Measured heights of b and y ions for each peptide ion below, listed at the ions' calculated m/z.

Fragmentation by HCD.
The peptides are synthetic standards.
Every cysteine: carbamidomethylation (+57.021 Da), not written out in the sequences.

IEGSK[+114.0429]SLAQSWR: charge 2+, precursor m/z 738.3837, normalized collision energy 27
(175.119, 21) [y1]
(243.134, 27) [b2]
(300.155, 14) [b3]
(361.198, 11) [y2]
(448.230, 36) [y3]
(545.294, 14) [y8^2]
(576.289, 33) [y4]
(588.810, 18) [y9^2]
(617.320, 73) [y10^2]
(629.325, 13) [b5]
(647.326, 63) [y5]
(681.842, 46) [y11^2]
(716.357, 12) [b6]
(760.410, 39) [y6]
(829.441, 11) [b7]
(847.442, 100) [y7]
(900.479, 8) [b8]
(1028.537, 13) [b9]
(1089.580, 22) [y8]
(1115.569, 5) [b10]
(1176.612, 10) [y9]
(1233.633, 54) [y10]
(1362.676, 5) [y11]

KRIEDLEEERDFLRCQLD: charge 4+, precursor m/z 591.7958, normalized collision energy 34
(134.045, 86) [y1]
(247.129, 23) [y2]
(264.169, 4) [b4^2]
(285.203, 6) [b2]
(321.682, 39) [b5^2]
(378.224, 11) [b6^2]
(442.745, 3) [b7^2]
(471.904, 3) [b11^3]
(507.267, 7) [b8^2]
(527.330, 13) [b4]
(610.655, 11) [b14^3]
(642.357, 47) [b5]
(663.999, 23) [b15^3]
(676.325, 29) [y10^2]
(706.685, 100) [b16^3]
(707.352, 87) [b11^2]
(740.846, 59) [y11^2]
(744.379, 16) [b17^3]
(746.027, 10) [y17^3]
(755.441, 11) [b6]
(804.403, 7) [y6]
(805.367, 63) [y12^2]
(837.428, 10) [b13^2]
(861.909, 14) [y13^2]
(951.472, 6) [y7]
(1013.526, 4) [b8]

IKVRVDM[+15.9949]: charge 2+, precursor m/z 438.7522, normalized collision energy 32
(166.053, 18) [y1]
(242.186, 6) [b2]
(281.080, 5) [y2]
(341.255, 2) [b3]
(356.229, 3) [b6^2]
(380.149, 2) [y3]
(382.210, 32) [y6^2]
(497.356, 3) [b4]
(536.250, 13) [y4]
(596.424, 2) [b5]
(635.318, 100) [y5]
(711.451, 8) [b6]
(763.413, 45) [y6]

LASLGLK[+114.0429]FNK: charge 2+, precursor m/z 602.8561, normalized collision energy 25
(147.113, 9) [y1]
(185.128, 34) [b2]
(261.156, 10) [y2]
(272.160, 25) [b3]
(385.245, 4) [b4]
(408.224, 18) [y3]
(410.737, 5) [y6^2]
(442.266, 5) [b5]
(467.279, 10) [y7^2]
(510.795, 60) [y8^2]
(546.314, 25) [y9^2]
(555.350, 4) [b6]
(650.362, 23) [y4]
(763.446, 19) [y5]
(797.488, 9) [b7]
(820.468, 100) [y6]
(933.552, 22) [y7]
(944.556, 6) [b8]
(1020.584, 69) [y8]
(1058.599, 6) [b9]
(1091.621, 12) [y9]

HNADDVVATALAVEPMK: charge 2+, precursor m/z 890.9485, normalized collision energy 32
(147.113, 25) [y1]
(252.109, 50) [b2]
(278.153, 13) [y2]
(323.146, 10) [b3]
(375.206, 100) [y3]
(438.173, 16) [b4]
(497.733, 8) [b10^2]
(504.249, 19) [y4]
(553.200, 20) [b5]
(554.275, 13) [b11^2]
(603.317, 13) [y5]
(652.269, 29) [b6]
(674.354, 10) [y6]
(751.337, 23) [b7]
(787.438, 6) [y7]
(822.374, 22) [b8]
(923.422, 6) [b9]
(959.523, 11) [y9]
(994.459, 16) [b10]
(1030.560, 27) [y10]
(1107.543, 15) [b11]
(1129.629, 24) [y11]
(1178.580, 19) [b12]
(1228.697, 8) [y12]
(1277.648, 10) [b13]
(1406.691, 14) [b14]
(1529.788, 22) [y15]
(1643.831, 10) [y16]

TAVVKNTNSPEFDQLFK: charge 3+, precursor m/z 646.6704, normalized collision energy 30
(147.113, 26) [y1]
(173.092, 94) [b2]
(272.160, 46) [b3]
(294.181, 23) [y2]
(371.229, 8) [b4]
(407.265, 16) [y3]
(512.261, 58) [y8^2]
(535.324, 22) [y4]
(555.777, 6) [y9^2]
(650.351, 15) [y5]
(714.414, 10) [b7]
(784.391, 76) [y13^2]
(797.419, 45) [y6]
(833.925, 54) [y14^2]
(883.460, 34) [y15^2]
(926.462, 20) [y7]
(1023.515, 100) [y8]
(1110.547, 25) [y9]
(1224.589, 26) [y10]
(1325.637, 42) [y11]

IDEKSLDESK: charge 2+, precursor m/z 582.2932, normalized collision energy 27
(147.113, 37) [y1]
(229.118, 28) [b2]
(234.145, 45) [y2]
(358.161, 10) [b3]
(363.187, 19) [y3]
(403.716, 6) [y7^2]
(468.238, 85) [y8^2]
(478.214, 10) [y4]
(486.256, 11) [b4]
(525.751, 67) [y9^2]
(573.288, 100) [b5]
(591.298, 12) [y5]
(678.330, 50) [y6]
(801.399, 19) [b7]
(806.425, 21) [y7]
(930.441, 19) [b8]
(935.468, 30) [y8]
(1017.474, 16) [b9]
(1050.495, 14) [y9]

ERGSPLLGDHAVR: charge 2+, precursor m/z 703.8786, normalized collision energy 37
(175.119, 38) [y1]
(274.187, 4) [y2]
(286.151, 10) [b2]
(343.172, 3) [b3]
(345.224, 4) [y3]
(384.212, 3) [y7^2]
(430.204, 4) [b4]
(482.283, 100) [y4]
(489.280, 5) [y9^2]
(531.770, 25) [b10^2]
(567.289, 14) [b11^2]
(597.310, 1) [y5]
(616.823, 3) [b12^2]
(639.357, 27) [y12^2]
(640.341, 8) [b6]
(654.332, 18) [y6]
(753.425, 4) [b7]
(767.416, 12) [y7]
(810.447, 3) [b8]
(880.500, 4) [y8]
(925.474, 74) [b9]
(977.553, 21) [y9]
(1062.533, 3) [b10]
(1064.585, 4) [y10]
(1121.606, 16) [y11]
(1133.570, 3) [b11]
(1232.638, 5) [b12]

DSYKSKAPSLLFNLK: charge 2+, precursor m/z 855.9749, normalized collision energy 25
(147.113, 13) [y1]
(260.197, 13) [y2]
(366.130, 8) [b3]
(374.240, 19) [y3]
(494.225, 19) [b4]
(521.308, 21) [y4]
(581.257, 23) [b5]
(634.392, 12) [y5]
(669.359, 7) [b12^2]
(673.414, 31) [y12^2]
(709.352, 48) [b6]
(726.380, 24) [b13^2]
(754.945, 25) [y13^2]
(780.389, 64) [b7]
(782.922, 51) [b14^2]
(798.461, 91) [y14^2]
(931.561, 100) [y8]
(1002.598, 75) [y9]
(1077.557, 9) [b10]
(1130.693, 25) [y10]
(1190.642, 12) [b11]
(1217.725, 53) [y11]
(1337.710, 7) [b12]

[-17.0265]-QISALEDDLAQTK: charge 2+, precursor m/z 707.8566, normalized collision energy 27
(147.113, 6) [y1]
(225.123, 2) [b2]
(248.160, 20) [y2]
(312.155, 21) [b3]
(376.219, 13) [y3]
(383.193, 75) [b4]
(447.256, 19) [y4]
(496.277, 31) [b5]
(516.764, 10) [y9^2]
(552.283, 2) [y10^2]
(560.340, 8) [y5]
(595.799, 3) [y11^2]
(625.319, 8) [b6]
(675.367, 12) [y6]
(740.346, 1) [b7]
(790.394, 53) [y7]
(855.373, 5) [b8]
(919.437, 100) [y8]
(968.457, 3) [b9]
(1032.521, 40) [y9]
(1039.494, 2) [b10]
(1103.558, 4) [y10]

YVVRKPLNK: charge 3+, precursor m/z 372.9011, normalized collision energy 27
(147.113, 8) [y1]
(236.150, 15) [y4^2]
(261.156, 8) [y2]
(263.139, 9) [b2]
(323.705, 1) [b5^2]
(362.207, 1) [b3]
(374.240, 3) [y3]
(378.248, 5) [y6^2]
(427.782, 100) [y7^2]
(471.293, 10) [y4]
(477.316, 92) [y8^2]
(599.388, 2) [y5]
(646.404, 5) [b5]

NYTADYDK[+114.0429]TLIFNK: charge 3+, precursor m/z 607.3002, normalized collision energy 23
(147.113, 3) [y1]
(261.156, 10) [y2]
(278.114, 19) [b2]
(368.224, 2) [y6^2]
(379.161, 5) [b3]
(408.224, 22) [y3]
(489.293, 5) [y7^2]
(521.308, 24) [y4]
(565.225, 2) [b5]
(628.338, 9) [y9^2]
(634.392, 12) [y5]
(685.851, 11) [y10^2]
(721.370, 24) [y11^2]
(735.440, 12) [y6]
(771.894, 100) [y12^2]
(853.425, 13) [y13^2]
(1092.605, 2) [y8]
(1186.501, 1) [b9]
(1255.668, 2) [y9]

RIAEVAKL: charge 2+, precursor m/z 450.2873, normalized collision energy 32
(132.102, 9) [y1]
(260.197, 22) [y2]
(331.234, 3) [y3]
(341.230, 2) [b3]
(470.272, 47) [b4]
(569.341, 48) [b5]
(640.378, 100) [b6]
(768.473, 11) [b7]

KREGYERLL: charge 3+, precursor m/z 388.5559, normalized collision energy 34
(132.102, 42) [y1]
(207.627, 4) [b3^2]
(236.137, 6) [b4^2]
(245.186, 12) [y2]
(285.203, 4) [b2]
(317.669, 4) [b5^2]
(347.200, 6) [y5^2]
(401.287, 58) [y3]
(460.241, 18) [b7^2]
(471.267, 4) [b4]
(518.283, 100) [y8^2]
(530.330, 98) [y4]
(693.393, 14) [y5]
(750.414, 10) [y6]
(763.373, 4) [b6]
(879.457, 6) [y7]